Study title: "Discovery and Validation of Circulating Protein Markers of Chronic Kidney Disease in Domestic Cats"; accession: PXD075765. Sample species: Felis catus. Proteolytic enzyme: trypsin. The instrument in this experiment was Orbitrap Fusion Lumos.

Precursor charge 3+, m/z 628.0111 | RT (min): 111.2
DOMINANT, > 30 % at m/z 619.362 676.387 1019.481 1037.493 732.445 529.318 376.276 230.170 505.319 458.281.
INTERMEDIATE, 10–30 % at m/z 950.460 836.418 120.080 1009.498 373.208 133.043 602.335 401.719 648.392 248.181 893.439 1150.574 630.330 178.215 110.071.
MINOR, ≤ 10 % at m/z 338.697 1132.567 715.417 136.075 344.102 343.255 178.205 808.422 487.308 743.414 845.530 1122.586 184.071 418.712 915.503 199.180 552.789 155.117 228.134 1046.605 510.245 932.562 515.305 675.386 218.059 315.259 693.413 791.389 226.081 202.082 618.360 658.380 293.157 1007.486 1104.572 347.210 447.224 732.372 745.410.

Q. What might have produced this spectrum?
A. (+229.16)-IDAFC(+57.02)GGSIINEK(+229.16)
Probability correct: 99%

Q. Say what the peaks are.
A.
- y3, 619.362
- b4, 676.387
- b8-H2O, 1019.481
- b8, 1037.493
- y4, 732.445
- b3, 529.318
- y1, 376.276
- whole tag, 230.170
- y2, 505.319
- b2, 458.281
- b7, 950.460
- b5, 836.418
- F immonium, 120.080
- a8, 1009.498
- C(cam) immonium, 133.043
- y3-NH3, 602.335
- a4, 648.392
- b6, 893.439
- b9, 1150.574
- b9-H2O, 1132.567
- y4-NH3, 715.417
- b1, 343.255
- a5, 808.422
- y2-H2O, 487.308
- y5, 845.530
- a9, 1122.586
- int. GGS-H2O, 184.071
- int. IN, 228.134
- y8, 1046.605
- y6, 932.562
- int. C(+57.02)G, 218.059
- a1, 315.259
- int. GGS, 202.082
- b4-H2O, 658.380

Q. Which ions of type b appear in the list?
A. b1, b2, b3, b4, b5, b6, b7, b8 and b9.

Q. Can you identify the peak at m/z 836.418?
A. Peak at m/z 836.418, assigned b5: the first 5 residues (IDAFC), charge 1+.